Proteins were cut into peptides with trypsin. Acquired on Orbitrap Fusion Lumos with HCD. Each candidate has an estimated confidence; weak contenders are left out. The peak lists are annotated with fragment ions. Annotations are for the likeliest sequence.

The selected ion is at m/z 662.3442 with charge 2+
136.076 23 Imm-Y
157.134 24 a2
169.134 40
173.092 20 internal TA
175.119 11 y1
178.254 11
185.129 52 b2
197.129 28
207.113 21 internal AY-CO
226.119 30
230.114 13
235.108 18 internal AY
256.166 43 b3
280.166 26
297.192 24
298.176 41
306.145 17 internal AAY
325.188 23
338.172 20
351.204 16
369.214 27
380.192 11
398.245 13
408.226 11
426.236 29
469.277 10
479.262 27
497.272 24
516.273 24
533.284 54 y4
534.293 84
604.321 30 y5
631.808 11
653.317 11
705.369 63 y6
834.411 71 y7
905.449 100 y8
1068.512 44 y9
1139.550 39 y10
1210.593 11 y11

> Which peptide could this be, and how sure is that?
LAAYAETAPFNR
Chance of being right: 90%

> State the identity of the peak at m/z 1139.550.
mz=1139.550; ion=y10; description=the last 10 residues (AYAETAPFNR), charge 1+

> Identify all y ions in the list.
y1, y4, y5, y6, y7, y8, y9, y10 and y11.

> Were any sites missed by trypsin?
Zero missed sites.